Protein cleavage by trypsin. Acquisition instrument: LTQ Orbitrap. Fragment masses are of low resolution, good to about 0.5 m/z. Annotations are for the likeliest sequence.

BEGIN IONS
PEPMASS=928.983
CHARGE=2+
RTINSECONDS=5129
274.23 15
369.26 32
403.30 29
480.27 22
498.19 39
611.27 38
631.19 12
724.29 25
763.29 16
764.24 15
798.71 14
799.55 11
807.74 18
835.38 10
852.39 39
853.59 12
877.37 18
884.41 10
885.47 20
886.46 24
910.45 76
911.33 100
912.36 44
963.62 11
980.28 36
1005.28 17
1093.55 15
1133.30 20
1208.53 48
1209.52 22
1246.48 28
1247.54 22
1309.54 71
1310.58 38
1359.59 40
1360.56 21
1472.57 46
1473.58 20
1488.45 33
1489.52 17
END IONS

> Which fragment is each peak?
y3 (369.26), y4 (498.19), y5 (611.27), y6 (724.29), y7 (852.39), y8 (980.28), y9 (1093.55), y10 (1208.53), y11 (1309.54), y12 (1472.57), y14++ (807.74), b8 (877.37), b9 (1005.28), b10 (1133.30), b11 (1246.48), b12 (1359.59), b13 (1488.45), y4-H2O (480.27), y7-NH3 (835.38), y13-H2O++ (763.29), b6-H2O (631.19), y10 isotope (1209.52), b11 isotope (1247.54), y11 isotope (1310.58), b12 isotope (1360.56), y12 isotope (1473.58), b13 isotope (1489.52)

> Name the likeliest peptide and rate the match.
LEAAYTDLQQILESEK[Label:13C(6)] (0.99)